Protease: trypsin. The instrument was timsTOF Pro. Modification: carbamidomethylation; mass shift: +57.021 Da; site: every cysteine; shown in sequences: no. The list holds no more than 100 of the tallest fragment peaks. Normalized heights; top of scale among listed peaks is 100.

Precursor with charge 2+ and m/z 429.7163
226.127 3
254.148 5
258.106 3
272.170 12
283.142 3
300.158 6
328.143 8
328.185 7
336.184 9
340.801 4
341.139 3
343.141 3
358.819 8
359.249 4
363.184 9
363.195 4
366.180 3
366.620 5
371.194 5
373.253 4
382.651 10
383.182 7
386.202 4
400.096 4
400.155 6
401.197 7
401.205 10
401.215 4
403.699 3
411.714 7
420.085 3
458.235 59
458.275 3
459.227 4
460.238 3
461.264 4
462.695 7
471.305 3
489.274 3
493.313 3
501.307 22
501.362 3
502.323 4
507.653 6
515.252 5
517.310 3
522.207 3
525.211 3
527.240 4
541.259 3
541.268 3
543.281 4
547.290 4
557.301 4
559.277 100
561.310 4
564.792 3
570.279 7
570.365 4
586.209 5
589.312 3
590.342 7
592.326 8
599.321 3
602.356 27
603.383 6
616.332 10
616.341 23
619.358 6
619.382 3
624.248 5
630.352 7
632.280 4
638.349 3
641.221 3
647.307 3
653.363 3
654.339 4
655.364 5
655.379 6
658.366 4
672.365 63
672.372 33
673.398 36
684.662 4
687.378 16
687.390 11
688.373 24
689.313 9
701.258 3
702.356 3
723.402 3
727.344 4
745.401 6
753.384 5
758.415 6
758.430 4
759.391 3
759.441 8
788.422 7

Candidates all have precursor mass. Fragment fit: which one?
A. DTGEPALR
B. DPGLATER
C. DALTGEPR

Answer: C (DALTGEPR). Matching the b and y ions to the spectrum gives 0 for A, 0 for B and 7 for C.

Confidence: good
Interpreted peaks:
272.170 y(2)
300.158 b(3)
363.195 y(7)-H2O 2+
401.205 b(4)
401.215 y(3)
458.235 y(4)
541.268 y(5)-H2O
559.277 y(5)
672.365 y(6)